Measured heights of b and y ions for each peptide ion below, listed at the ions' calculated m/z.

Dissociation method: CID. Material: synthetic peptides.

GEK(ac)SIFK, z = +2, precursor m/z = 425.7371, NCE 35
    147.113 / 70 (y1)
    187.071 / 230 (b2)
    294.181 / 220 (y2)
    332.705 / 240 (y5^2)
    357.177 / 220 (b3)
    397.226 / 240 (y6^2)
    407.265 / 70 (y3)
    444.209 / 30 (b4)
    494.297 / 420 (y4)
    557.293 / 40 (b5)
    664.403 / 999 (y5)
    704.361 / 80 (b6)

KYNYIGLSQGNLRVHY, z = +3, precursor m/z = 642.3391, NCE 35
    292.166 / 20 (b2)
    319.140 / 60 (y2)
    401.222 / 10 (y6^2)
    406.208 / 20 (b3)
    418.208 / 30 (y3)
    429.733 / 30 (y7^2)
    470.250 / 20 (b8^2)
    493.762 / 40 (y8^2)
    534.280 / 20 (b9^2)
    537.278 / 120 (y9^2)
    562.790 / 20 (b10^2)
    569.272 / 40 (b4)
    574.310 / 90 (y4)
    593.820 / 20 (y10^2)
    619.812 / 30 (b11^2)
    622.331 / 120 (y11^2)
    676.354 / 20 (b12^2)
    678.873 / 110 (y12^2)
    682.356 / 70 (b5)
    687.394 / 50 (y5)
    739.377 / 90 (b6)
    754.404 / 150 (b13^2)
    760.404 / 70 (y13^2)
    801.437 / 50 (y6)
    803.939 / 250 (b14^2)
    817.426 / 410 (y14^2)
    852.461 / 100 (b7)
    858.458 / 200 (y7)
    872.468 / 370 (b15^2)
    898.958 / 999 (y15^2)
    939.493 / 40 (b8)
    986.517 / 40 (y8)
    1067.552 / 20 (b9)
    1073.549 / 50 (y9)
    1243.654 / 30 (y11)

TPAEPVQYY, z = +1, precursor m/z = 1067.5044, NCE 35
    399.187 / 60 (b4)
    473.203 / 70 (y3)
    496.240 / 20 (b5)
    572.271 / 30 (y4)
    595.309 / 210 (b6)
    669.324 / 999 (y5)
    723.367 / 320 (b7)
    798.367 / 110 (y6)
    869.404 / 140 (y7)
    886.430 / 589 (b8)
    966.457 / 60 (y8)

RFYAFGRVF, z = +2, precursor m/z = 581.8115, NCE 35
    166.086 / 20 (y1)
    265.155 / 40 (y2)
    304.177 / 40 (b2)
    313.176 / 30 (y5^2)
    343.176 / 10 (b5^2)
    371.687 / 20 (b6^2)
    421.256 / 10 (y3)
    449.738 / 999 (b7^2)
    467.240 / 60 (b3)
    478.277 / 70 (y4)
    499.272 / 250 (b8^2)
    503.761 / 60 (y8^2)
    538.277 / 160 (b4)
    625.346 / 50 (y5)
    685.346 / 120 (b5)
    696.383 / 70 (y6)
    742.367 / 60 (b6)
    859.446 / 150 (y7)
    898.468 / 30 (b7)
    997.537 / 30 (b8)
    1006.515 / 200 (y8)

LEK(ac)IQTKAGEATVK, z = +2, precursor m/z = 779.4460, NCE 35
    243.134 / 30 (b2)
    246.181 / 30 (y2)
    347.229 / 50 (y3)
    413.239 / 629 (b3)
    418.266 / 160 (y4)
    477.785 / 10 (b8^2)
    506.295 / 10 (b9^2)
    516.788 / 10 (y10^2)
    526.324 / 200 (b4)
    547.309 / 20 (y5)
    570.817 / 50 (b10^2)
    573.330 / 50 (y11^2)
    604.330 / 230 (y6)
    606.335 / 40 (b11^2)
    654.382 / 80 (b5)
    656.859 / 50 (b12^2)
    658.383 / 999 (y12^2)
    675.367 / 410 (y7)
    706.393 / 30 (b13^2)
    722.904 / 140 (y13^2)
    755.430 / 90 (b6)
    803.462 / 210 (y8)
    883.525 / 50 (b7)
    904.510 / 420 (y9)
    954.562 / 140 (b8)
    1011.583 / 40 (b9)
    1032.568 / 579 (y10)
    1140.626 / 230 (b10)
    1145.652 / 410 (y11)
    1211.663 / 60 (b11)
    1312.711 / 70 (b12)
    1315.758 / 60 (y12)
    1411.779 / 100 (b13)

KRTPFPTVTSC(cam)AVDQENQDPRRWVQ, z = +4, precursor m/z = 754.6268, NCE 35
    285.203 / 20 (b2)
    319.507 / 20 (y7^3)
    343.534 / 10 (b9^3)
    364.216 / 20 (b6^2)
    372.717 / 10 (y5^2)
    414.740 / 40 (b7^2)
    421.243 / 949 (y6^2)
    432.224 / 30 (y3)
    443.222 / 20 (y10^3)
    449.568 / 10 (b12^3)
    464.274 / 210 (b8^2)
    478.757 / 10 (y7^2)
    483.304 / 30 (b4)
    514.798 / 120 (b9^2)
    542.786 / 20 (y8^2)
    557.273 / 10 (y13^3)
    558.314 / 140 (b10^2)
    588.325 / 20 (y4)
    599.807 / 70 (y9^2)
    630.372 / 220 (b5)
    634.295 / 90 (y15^3)
    638.329 / 160 (b11^2)
    644.648 / 20 (b17^3)
    663.306 / 60 (y16^3)
    664.329 / 150 (y10^2)
    673.848 / 260 (b12^2)
    687.334 / 20 (b18^3)
    696.989 / 90 (y17^3)
    723.382 / 250 (b13^2)
    725.676 / 20 (b19^3)
    727.425 / 50 (b6)
    728.358 / 280 (y11^2)
    730.012 / 120 (y18^3)
    744.426 / 30 (y5)
    780.896 / 170 (b14^2)
    785.871 / 749 (y12^2)
    796.045 / 210 (y20^3)
    810.061 / 70 (b21^3)
    828.473 / 50 (b7)
    835.406 / 779 (y13^2)
    841.479 / 200 (y6)
    844.925 / 30 (b15^2)
    845.068 / 30 (y21^3)
    862.094 / 60 (b22^3)
    870.924 / 869 (y14^2)
    909.446 / 50 (b16^2)
    911.101 / 40 (y23^3)
    924.121 / 30 (b23^3)
    927.541 / 170 (b8)
    950.940 / 809 (y15^2)
    957.144 / 70 (b24^3)
    963.135 / 70 (y24^3)
    966.468 / 20 (b17^2)
    994.456 / 829 (y16^2)
    1028.589 / 60 (b9)
    1030.497 / 30 (b18^2)
    1044.979 / 999 (y17^2)
    1088.010 / 729 (b19^2)
    1094.514 / 190 (y18^2)
    1115.621 / 20 (b10)
    1145.037 / 80 (y19^2)
    1193.564 / 40 (y20^2)

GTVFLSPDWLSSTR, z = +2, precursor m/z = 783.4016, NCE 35
    258.145 / 25 (b3)
    276.167 / 25 (y2)
    363.199 / 37 (y3)
    405.213 / 37 (b4)
    432.714 / 25 (y7^2)
    450.231 / 100 (y4)
    481.241 / 37 (y8^2)
    518.297 / 175 (b5)
    524.757 / 37 (y9^2)
    563.315 / 87 (y5)
    581.299 / 137 (y10^2)
    605.329 / 237 (b6)
    654.833 / 150 (y11^2)
    702.382 / 37 (b7)
    704.367 / 125 (y12^2)
    749.394 / 75 (y6)
    754.891 / 300 (y13^2)
    817.409 / 50 (b8)
    864.421 / 50 (y7)
    961.474 / 887 (y8)
    1003.488 / 50 (b9)
    1048.506 / 999 (y9)
    1116.572 / 50 (b10)
    1161.590 / 175 (y10)
    1203.604 / 25 (b11)
    1290.636 / 25 (b12)
    1308.658 / 50 (y11)
    1391.684 / 25 (b13)

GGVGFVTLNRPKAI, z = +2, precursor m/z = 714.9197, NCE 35
    271.140 / 40 (b4)
    331.234 / 10 (y3)
    418.208 / 140 (b5)
    428.287 / 150 (y4)
    456.785 / 30 (y8^2)
    501.280 / 40 (b10^2)
    506.319 / 80 (y9^2)
    517.277 / 120 (b6)
    549.806 / 30 (b11^2)
    579.853 / 70 (y10^2)
    584.388 / 280 (y5)
    608.364 / 380 (y11^2)
    613.854 / 80 (b12^2)
    618.325 / 50 (b7)
    649.372 / 669 (b13^2)
    657.898 / 290 (y12^2)
    686.409 / 50 (y13^2)
    698.431 / 390 (y6)
    731.409 / 30 (b8)
    811.515 / 320 (y7)
    845.452 / 20 (b9)
    912.562 / 999 (y8)
    1001.553 / 430 (b10)
    1011.631 / 490 (y9)
    1158.699 / 60 (y10)
    1215.721 / 40 (y11)

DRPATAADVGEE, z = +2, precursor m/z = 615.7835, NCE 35
    272.135 / 110 (b2)
    277.103 / 40 (y2)
    334.124 / 230 (y3)
    399.691 / 50 (b8^2)
    433.193 / 220 (y4)
    440.225 / 90 (b4)
    449.225 / 190 (b9^2)
    477.736 / 160 (b10^2)
    541.273 / 150 (b5)
    542.257 / 919 (b11^2)
    548.220 / 200 (y5)
    558.270 / 80 (y11^2)
    683.347 / 350 (b7)
    690.294 / 110 (y7)
    791.342 / 60 (y8)
    798.374 / 440 (b8)
    862.379 / 40 (y9)
    897.442 / 999 (b9)
    954.464 / 220 (b10)
    959.432 / 240 (y10)
    1083.506 / 340 (b11)

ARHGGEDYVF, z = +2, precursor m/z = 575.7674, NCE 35
    265.155 / 30 (y2)
    362.162 / 90 (b7^2)
    428.218 / 10 (y3)
    443.694 / 569 (b8^2)
    479.247 / 300 (b5)
    493.228 / 999 (b9^2)
    608.290 / 20 (b6)
    723.317 / 90 (b7)
    886.380 / 150 (b8)
    923.389 / 20 (y8)
    985.449 / 60 (b9)

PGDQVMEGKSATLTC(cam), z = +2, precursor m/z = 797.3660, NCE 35
    270.108 / 402 (b3)
    280.096 / 500 (y2)
    393.180 / 73 (y3)
    398.167 / 195 (b4)
    471.721 / 24 (b9^2)
    494.228 / 110 (y4)
    497.235 / 414 (b5)
    549.252 / 24 (y10^2)
    550.756 / 24 (b11^2)
    565.265 / 97 (y5)
    601.280 / 73 (b12^2)
    628.276 / 366 (b6)
    652.297 / 146 (y6)
    657.822 / 122 (b13^2)
    662.815 / 743 (y12^2)
    708.345 / 999 (b14^2)
    720.329 / 24 (y13^2)
    748.840 / 49 (y14^2)
    757.319 / 755 (b7)
    780.392 / 414 (y7)
    814.340 / 73 (b8)
    837.413 / 658 (y8)
    942.435 / 426 (b9)
    966.456 / 487 (y9)
    1029.467 / 97 (b10)
    1097.497 / 767 (y10)
    1100.504 / 378 (b11)
    1196.565 / 207 (y11)
    1201.552 / 378 (b12)
    1314.636 / 853 (b13)
    1324.624 / 158 (y12)
    1415.683 / 475 (b14)
    1496.672 / 12 (y14)

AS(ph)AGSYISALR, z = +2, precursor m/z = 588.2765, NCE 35
    175.119 / 70 (y1)
    239.043 / 30 (b2)
    288.203 / 100 (y2)
    310.080 / 40 (b3)
    359.240 / 220 (y3)
    361.713 / 90 (y6^2)
    367.101 / 60 (b4)
    405.229 / 50 (y7^2)
    433.740 / 60 (y8^2)
    446.272 / 799 (y4)
    454.133 / 140 (b5)
    469.259 / 30 (y9^2)
    552.758 / 100 (y10^2)
    559.356 / 999 (y5)
    722.420 / 829 (y6)
    730.281 / 50 (b7)
    809.452 / 120 (y7)
    817.313 / 60 (b8)
    866.473 / 200 (y8)
    888.350 / 50 (b9)
    937.510 / 130 (y9)
    1001.434 / 50 (b10)